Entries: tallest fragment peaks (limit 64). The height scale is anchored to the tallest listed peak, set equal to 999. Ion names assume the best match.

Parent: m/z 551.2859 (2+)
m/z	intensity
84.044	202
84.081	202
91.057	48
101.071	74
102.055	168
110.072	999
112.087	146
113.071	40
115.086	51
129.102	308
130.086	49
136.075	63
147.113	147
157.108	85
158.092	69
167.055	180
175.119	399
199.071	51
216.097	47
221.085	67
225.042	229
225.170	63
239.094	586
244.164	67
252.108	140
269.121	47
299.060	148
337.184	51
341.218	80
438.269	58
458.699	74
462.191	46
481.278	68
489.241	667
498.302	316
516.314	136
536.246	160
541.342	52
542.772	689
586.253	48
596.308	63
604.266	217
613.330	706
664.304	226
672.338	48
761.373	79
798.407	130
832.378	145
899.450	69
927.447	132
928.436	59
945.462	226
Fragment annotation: 175.119 (y1); 489.241 (y4); 604.266 (y5); 832.378 (y7); 945.462 (y8); 498.302 (b4); 613.330 (b5); 798.407 (b7); 927.447 (b8); 157.108 (y1-H2O); 158.092 (y1-NH3); 586.253 (y5-H2O); 928.436 (y8-NH3); 481.278 (b4-NH3); 596.308 (b5-NH3); 542.772 (precursor-NH3++); 84.044 (Imm-E-H2O); 101.071 (Imm-Q); 102.055 (Imm-E); 112.087 (Imm-R-NH3)
Suggested sequence: RIVEN[Deamidated]GQER 0.99
Calculated monoisotopic mass: 1100.5574 Da; Precursor mass error: -0.2 ppm; Explained intensity: 50%; Order taken from the database: V3-E4, G6-Q7

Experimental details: Sample species: Homo sapiens. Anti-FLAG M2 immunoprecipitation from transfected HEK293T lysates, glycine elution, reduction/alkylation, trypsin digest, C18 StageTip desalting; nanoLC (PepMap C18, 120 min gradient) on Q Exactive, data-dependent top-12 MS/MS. Sample details: strain: HEK293T; material: cells (anti-FLAG immunoprecipitate); treatment: empty vector control; time: 48 h after transfection; extract: glycine eluate, trypsin digest. Protease for the digest: trypsin. The instrument in this experiment was Q Exactive; ions were fragmented by HCD.